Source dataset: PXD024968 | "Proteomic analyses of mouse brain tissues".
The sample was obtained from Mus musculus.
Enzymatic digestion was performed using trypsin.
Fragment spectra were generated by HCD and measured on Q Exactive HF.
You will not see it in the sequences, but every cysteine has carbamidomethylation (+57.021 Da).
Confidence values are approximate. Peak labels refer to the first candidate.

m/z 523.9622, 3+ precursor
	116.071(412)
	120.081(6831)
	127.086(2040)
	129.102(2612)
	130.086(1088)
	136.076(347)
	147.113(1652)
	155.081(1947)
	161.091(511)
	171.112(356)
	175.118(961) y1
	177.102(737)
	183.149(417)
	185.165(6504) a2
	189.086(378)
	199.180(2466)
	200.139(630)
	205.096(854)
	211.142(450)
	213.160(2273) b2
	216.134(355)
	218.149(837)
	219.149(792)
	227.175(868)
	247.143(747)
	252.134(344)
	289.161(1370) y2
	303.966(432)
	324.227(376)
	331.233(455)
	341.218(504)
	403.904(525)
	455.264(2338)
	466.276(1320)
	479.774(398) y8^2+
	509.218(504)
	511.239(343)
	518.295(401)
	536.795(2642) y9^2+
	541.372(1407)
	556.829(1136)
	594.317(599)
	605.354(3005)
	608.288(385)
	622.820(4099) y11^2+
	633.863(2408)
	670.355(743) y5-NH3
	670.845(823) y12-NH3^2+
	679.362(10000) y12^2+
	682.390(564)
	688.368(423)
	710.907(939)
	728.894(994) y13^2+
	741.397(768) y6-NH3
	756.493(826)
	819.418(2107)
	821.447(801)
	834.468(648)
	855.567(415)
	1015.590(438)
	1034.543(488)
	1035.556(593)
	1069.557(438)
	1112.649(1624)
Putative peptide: LVLGDNSLAIRENR - 99%
Elemental formula: C66H116N22O22 | Theoretical neutral mass: 1568.8635 Da | Precursor mass error: +0.8 ppm | Explained intensity: 37% | Organism: Mus musculus
Further peaks fit a co-eluting peptide: FGPGPPCVSKPLLAK, 3+, precursor 523.30. Ions: y1 147.113, b2 205.096, y2 218.149, y3 331.233, y5 541.372, y7 756.493, y8 855.567, y9 1015.590, y10 1112.649